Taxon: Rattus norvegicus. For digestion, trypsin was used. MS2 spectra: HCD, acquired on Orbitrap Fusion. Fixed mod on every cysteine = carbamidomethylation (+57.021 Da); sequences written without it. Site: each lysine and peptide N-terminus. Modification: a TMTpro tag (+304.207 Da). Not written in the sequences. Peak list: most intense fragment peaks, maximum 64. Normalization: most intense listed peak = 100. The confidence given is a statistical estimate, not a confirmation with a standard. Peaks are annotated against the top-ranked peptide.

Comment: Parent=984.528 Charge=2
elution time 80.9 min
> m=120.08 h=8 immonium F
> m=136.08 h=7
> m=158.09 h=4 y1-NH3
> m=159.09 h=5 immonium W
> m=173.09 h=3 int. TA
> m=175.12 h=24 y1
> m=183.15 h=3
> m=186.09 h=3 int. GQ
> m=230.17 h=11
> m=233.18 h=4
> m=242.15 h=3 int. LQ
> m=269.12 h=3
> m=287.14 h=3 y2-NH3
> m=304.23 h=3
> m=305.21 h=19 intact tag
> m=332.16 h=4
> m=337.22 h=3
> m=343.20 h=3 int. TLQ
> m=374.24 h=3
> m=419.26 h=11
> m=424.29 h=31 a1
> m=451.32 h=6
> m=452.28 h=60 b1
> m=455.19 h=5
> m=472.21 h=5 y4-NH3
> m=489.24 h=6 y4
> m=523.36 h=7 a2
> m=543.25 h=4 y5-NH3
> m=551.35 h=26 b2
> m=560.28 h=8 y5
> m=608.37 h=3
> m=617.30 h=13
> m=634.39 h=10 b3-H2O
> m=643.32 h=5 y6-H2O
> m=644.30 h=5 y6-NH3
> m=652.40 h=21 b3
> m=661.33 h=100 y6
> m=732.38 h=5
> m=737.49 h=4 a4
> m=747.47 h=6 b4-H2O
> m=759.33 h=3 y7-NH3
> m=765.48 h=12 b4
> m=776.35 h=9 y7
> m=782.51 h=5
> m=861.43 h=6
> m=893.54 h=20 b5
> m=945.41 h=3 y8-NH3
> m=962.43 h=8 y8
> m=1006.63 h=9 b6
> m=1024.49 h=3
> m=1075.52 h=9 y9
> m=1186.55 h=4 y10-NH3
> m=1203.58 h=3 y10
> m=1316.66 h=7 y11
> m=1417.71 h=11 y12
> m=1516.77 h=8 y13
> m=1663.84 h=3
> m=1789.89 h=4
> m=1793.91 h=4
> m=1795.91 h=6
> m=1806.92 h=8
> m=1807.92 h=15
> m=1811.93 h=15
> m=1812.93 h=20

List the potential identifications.
FVTLQIWDTAGQER [0.99]

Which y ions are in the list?
y1, y4, y5, y6, y7, y8, y9, y10, y11, y12 and y13.

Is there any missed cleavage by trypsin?
There are none.

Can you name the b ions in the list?
b1, b2, b3, b4, b5 and b6.

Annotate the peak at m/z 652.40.
The peak at m/z 652.40 belongs to b3, i.e. the first 3 residues (FVT), charge 1+.